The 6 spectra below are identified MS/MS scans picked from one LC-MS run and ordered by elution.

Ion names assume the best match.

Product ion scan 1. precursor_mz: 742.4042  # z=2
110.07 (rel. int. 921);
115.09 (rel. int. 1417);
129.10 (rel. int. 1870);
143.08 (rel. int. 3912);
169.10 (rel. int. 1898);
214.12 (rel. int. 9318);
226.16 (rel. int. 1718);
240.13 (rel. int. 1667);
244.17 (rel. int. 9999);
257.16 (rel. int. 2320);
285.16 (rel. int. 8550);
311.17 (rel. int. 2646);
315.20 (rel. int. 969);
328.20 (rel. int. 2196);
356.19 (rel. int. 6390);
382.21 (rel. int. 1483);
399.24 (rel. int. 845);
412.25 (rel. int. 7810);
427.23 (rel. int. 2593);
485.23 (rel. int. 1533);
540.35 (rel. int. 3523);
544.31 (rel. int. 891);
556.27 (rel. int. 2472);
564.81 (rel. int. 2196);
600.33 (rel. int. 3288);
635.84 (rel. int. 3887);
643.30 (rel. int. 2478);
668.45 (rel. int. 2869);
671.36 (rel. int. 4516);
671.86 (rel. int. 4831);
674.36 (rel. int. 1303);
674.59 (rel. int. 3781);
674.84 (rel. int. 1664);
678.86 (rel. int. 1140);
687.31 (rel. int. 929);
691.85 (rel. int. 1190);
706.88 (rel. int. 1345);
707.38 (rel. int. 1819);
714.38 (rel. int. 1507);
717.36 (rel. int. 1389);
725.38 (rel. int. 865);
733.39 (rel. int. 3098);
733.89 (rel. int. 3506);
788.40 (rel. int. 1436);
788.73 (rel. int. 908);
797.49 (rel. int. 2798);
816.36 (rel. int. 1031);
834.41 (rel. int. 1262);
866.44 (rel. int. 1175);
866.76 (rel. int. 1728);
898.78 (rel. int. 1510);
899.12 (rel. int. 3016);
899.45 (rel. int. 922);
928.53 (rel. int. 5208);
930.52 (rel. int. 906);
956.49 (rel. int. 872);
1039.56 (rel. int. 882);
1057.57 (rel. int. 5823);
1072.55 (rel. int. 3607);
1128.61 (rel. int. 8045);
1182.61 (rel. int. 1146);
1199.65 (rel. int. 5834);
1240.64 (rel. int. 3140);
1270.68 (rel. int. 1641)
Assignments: 115.09 [a2]; 129.10 [y1-H2O]; 143.08 [b2]; 169.10 [PA internal]; 214.12 [b3]; 226.16 [y2-H2O]; 244.17 [y2]; 257.16 [a4]; 285.16 [b4]; 315.20 [y3]; 328.20 [a5]; 356.19 [b5]; 412.25 [y4]; 427.23 [b6]; 540.35 [y5]; 556.27 [b7]; 564.81 [y10++]; 600.33 [y11++]; 635.84 [y12++]; 668.45 [y6]; 671.36 [y13++]; 671.86 [y13++ isotope]; 687.31 [b8]; 706.88 [y14++]; 707.38 [y14++ isotope]; 733.39 [precursor-H2O++]; 733.89 [precursor-NH3++]; 797.49 [y7]; 816.36 [b9]; 928.53 [y8]; 1039.56 [y9-H2O]; 1057.57 [y9]; 1072.55 [b11]; 1128.61 [y10]; 1182.61 [y11-NH3]; 1199.65 [y11]; 1240.64 [b13]; 1270.68 [y12]
Leading candidate: AAAAAAEMEKKPAPK
How sure: 99%

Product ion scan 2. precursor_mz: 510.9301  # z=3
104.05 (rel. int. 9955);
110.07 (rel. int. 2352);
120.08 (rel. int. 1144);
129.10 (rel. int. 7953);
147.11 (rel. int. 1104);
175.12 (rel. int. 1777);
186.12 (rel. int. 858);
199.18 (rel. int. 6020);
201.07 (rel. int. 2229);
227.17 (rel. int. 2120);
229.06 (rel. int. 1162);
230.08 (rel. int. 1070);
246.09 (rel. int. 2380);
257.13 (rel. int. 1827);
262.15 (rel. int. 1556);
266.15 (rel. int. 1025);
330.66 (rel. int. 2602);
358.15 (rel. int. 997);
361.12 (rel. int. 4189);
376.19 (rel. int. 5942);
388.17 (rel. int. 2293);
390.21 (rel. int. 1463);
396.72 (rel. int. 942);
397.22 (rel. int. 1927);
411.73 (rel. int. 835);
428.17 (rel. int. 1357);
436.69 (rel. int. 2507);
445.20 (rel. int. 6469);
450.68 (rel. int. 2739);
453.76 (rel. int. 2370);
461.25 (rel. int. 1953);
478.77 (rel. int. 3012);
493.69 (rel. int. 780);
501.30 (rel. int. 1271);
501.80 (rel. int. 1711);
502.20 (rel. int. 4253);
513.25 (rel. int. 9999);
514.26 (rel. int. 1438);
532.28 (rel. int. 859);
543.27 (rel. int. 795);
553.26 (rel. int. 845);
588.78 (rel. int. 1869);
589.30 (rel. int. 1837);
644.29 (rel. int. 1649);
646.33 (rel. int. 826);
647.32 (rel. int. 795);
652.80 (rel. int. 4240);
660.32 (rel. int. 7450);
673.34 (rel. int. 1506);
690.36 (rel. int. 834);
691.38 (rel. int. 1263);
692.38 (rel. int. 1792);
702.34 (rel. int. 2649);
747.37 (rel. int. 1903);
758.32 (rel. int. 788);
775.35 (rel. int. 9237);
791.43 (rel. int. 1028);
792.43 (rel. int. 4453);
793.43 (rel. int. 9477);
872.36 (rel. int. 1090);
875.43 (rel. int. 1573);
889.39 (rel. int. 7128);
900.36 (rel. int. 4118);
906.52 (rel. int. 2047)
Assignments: 110.07 [imm H]; 175.12 [y1]; 186.12 [b2]; 262.15 [y2]; 390.21 [y4]; 461.25 [y5]; 532.28 [y6]; 543.27 [b5]; 589.30 [y7]; 673.34 [y14++]; 690.36 [y8]; 747.37 [y9]; 875.43 [y10]
Leading candidate: GKYGHIQGTGAAAGSR
How sure: 90%
Likely also present: MNDFHNSR, charge 2, m/z 510.72; its peaks: 246.09 [b2]; 361.12 [b3]; 376.19 [y3]; 513.25 [y4]; 660.32 [y5]; 775.35 [y6]; 889.39 [y7]

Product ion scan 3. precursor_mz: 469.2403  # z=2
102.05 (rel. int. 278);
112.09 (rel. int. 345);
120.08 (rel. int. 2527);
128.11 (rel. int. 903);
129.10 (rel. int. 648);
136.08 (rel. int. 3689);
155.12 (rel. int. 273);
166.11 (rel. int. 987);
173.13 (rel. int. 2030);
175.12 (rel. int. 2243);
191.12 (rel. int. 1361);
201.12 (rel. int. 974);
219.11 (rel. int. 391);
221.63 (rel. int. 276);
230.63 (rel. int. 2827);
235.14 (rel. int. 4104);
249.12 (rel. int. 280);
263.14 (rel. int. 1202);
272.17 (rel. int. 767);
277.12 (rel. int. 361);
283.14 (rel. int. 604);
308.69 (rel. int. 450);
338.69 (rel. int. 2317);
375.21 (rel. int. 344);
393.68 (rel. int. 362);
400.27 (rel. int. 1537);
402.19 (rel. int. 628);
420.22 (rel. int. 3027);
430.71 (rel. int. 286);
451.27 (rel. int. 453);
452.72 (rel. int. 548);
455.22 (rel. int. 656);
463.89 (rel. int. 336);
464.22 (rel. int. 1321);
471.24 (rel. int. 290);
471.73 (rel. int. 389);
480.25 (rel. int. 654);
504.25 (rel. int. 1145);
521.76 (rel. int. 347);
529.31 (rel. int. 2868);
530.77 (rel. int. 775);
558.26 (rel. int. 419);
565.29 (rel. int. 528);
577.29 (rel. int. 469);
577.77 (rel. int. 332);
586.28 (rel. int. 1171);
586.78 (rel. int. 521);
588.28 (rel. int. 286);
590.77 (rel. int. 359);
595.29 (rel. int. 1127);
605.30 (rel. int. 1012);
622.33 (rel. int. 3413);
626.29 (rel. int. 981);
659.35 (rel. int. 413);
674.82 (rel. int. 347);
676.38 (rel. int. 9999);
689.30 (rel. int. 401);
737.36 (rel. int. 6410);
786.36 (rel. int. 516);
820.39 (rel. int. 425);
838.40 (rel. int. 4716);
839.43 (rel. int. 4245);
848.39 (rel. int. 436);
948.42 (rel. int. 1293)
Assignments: 112.09 [imm R-NH3]; 136.08 [imm Y]; 173.13 [a2]; 175.12 [y1]; 201.12 [b2]; 451.27 [y3]; 605.30 [y5-NH3]; 622.33 [y5]; 737.36 [y6]; 820.39 [y7-H2O]; 838.40 [y7]
Leading candidate: VTDGNYIR
How sure: 99%

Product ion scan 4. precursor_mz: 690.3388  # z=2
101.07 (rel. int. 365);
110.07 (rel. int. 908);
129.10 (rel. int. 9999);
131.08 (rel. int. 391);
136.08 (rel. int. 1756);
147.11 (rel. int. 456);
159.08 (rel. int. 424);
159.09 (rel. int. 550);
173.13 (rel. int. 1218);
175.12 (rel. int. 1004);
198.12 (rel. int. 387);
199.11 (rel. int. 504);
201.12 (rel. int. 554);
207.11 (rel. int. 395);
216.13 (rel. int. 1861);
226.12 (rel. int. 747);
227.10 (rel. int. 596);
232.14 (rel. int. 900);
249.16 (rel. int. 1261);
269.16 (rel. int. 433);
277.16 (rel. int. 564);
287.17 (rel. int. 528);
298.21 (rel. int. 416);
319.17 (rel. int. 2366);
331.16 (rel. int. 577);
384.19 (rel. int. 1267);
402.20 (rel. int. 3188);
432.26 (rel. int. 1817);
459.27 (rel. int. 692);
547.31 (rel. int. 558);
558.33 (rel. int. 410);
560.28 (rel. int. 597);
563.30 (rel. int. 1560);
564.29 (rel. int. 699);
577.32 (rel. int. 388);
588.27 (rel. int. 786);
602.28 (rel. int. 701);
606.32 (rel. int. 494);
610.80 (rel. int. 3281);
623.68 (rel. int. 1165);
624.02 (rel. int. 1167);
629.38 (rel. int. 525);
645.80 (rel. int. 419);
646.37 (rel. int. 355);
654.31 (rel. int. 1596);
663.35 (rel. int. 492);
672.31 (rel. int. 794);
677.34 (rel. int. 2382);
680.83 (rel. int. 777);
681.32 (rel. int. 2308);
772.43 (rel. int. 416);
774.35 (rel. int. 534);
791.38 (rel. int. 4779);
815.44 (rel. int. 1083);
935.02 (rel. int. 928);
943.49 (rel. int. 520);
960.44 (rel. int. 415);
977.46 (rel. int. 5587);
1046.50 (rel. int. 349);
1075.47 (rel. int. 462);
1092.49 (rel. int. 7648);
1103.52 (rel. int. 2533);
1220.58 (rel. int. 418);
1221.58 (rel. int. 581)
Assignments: 101.07 [imm Q]; 136.08 [imm Y]; 175.12 [y1]; 249.16 [a2]; 277.16 [b2]; 459.27 [y4]; 558.33 [y5]; 629.38 [y6]; 815.44 [y8]; 943.49 [y9]; 1046.50 [y10]; 1103.52 [y11]
Leading candidate: YLGCQGEAVGINR
How sure: 90%
Likely also present: ASKDWNNMLSGR, charge 2, m/z 689.83; its peaks: 159.08 [b2]; 232.14 [y2]; 287.17 [b3]; 319.17 [y3]; 402.20 [b4]; 432.26 [y4]; 563.30 [y5]; 677.34 [y6]; 791.38 [y7]; 977.46 [y8]; 1092.49 [y9]; 1220.58 [y10]

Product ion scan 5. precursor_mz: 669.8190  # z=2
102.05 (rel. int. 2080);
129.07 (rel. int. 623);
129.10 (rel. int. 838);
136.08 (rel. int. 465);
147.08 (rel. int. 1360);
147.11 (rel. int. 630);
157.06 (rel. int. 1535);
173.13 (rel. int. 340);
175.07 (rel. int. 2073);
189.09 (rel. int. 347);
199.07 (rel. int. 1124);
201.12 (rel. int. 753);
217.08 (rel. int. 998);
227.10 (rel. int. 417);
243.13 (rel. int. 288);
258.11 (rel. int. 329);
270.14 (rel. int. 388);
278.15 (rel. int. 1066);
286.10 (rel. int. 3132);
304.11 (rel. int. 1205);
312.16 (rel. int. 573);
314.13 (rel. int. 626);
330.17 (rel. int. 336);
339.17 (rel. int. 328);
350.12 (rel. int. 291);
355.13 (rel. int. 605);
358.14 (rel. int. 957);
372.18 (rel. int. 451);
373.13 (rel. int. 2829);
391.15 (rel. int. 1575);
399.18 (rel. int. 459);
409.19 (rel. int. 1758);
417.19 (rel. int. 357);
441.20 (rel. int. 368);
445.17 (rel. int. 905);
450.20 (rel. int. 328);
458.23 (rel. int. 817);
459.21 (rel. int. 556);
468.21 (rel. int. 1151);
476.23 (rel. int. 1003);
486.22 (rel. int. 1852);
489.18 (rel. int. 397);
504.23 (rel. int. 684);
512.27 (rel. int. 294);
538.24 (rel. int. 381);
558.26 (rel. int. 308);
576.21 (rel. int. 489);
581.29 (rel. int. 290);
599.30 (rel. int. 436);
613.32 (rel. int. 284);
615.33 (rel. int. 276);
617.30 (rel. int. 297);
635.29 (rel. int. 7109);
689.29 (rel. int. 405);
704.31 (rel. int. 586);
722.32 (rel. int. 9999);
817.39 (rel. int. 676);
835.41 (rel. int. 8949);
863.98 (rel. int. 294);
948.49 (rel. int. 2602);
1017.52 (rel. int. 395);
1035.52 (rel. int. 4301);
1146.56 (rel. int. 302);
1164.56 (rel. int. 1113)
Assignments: 102.05 [imm E]; 129.10 [y1-H2O]; 147.08 [a2]; 147.11 [y1]; 157.06 [b2-H2O]; 173.13 [SL-CO internal]; 175.07 [b2]; 189.09 [SE-CO internal]; 199.07 [SE-H2O internal]; 201.12 [SL internal]; 217.08 [SE internal]; 227.10 [PE internal]; 278.15 [y2]; 286.10 [b3-H2O]; 304.11 [b3]; 312.16 [ESL-H2O internal]; 314.13 [SPE internal]; 330.17 [ESL internal]; 358.14 [PEM internal]; 373.13 [b4-H2O]; 391.15 [b4]; 409.19 [y3]; 445.17 [SPEM internal]; 476.23 [a5]; 486.22 [b5-H2O]; 489.18 [PEMM internal]; 504.23 [b5]; 538.24 [y4]; 617.30 [y11-H2O++]; 635.29 [y5]; 704.31 [y6-H2O]; 722.32 [y6]; 817.39 [y7-H2O]; 835.41 [y7]; 948.49 [y8]; 1017.52 [y9-H2O]; 1035.52 [y9]; 1146.56 [y10-H2O]; 1164.56 [y10]
Leading candidate: SSESLLSPEMMK
How sure: 99%

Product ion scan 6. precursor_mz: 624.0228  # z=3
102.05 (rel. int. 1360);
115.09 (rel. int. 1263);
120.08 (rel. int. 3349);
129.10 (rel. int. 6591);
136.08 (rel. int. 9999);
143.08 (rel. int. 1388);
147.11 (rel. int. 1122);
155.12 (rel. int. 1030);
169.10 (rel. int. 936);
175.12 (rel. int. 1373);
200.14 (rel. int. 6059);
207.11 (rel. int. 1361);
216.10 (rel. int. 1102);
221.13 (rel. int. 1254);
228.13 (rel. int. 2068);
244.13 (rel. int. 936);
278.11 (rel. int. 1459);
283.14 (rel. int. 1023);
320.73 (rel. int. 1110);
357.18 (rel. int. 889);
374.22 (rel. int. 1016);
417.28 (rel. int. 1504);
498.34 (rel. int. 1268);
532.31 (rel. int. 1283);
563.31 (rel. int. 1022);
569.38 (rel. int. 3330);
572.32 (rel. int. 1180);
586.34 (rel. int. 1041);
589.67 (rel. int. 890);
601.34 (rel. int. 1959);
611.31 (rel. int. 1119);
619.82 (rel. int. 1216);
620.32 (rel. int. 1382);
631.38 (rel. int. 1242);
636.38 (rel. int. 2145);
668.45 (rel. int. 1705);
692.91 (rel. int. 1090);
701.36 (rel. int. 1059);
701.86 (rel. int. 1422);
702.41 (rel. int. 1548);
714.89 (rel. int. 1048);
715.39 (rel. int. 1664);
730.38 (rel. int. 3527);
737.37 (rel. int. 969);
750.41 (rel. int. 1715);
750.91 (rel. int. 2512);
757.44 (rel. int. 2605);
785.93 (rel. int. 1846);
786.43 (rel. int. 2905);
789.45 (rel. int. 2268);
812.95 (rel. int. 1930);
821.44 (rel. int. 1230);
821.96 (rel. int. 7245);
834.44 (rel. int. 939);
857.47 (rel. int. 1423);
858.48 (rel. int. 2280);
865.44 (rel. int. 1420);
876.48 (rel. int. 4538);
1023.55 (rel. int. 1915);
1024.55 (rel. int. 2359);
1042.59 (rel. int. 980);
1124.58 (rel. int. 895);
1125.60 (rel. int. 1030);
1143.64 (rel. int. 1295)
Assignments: 102.05 [imm E]; 175.12 [y1]; 200.14 [a2]; 228.13 [b2]; 357.18 [b3]; 374.22 [y3]; 572.32 [y10++]; 601.34 [y5]; 636.38 [y11++]; 692.91 [y12++]; 730.38 [y6]; 757.44 [y13++]; 812.95 [y14-H2O++]; 821.96 [y14++]; 858.48 [y7]; 1042.59 [y9]; 1143.64 [y10]
Leading candidate: NLEELKTALKENLAQR
How sure: 90%

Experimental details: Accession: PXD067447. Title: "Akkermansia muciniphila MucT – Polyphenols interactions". The specimen is from Akkermansia muciniphila ATCC BAA-835. Experimental condition: strain: MucT (ATCC BAA-835); material: cells; medium: basal medium; treatment: vehicle control; time: 21 h. Proteolysis: trypsin. Instrument used: Orbitrap Exploris 480. Fragmentation used: HCD.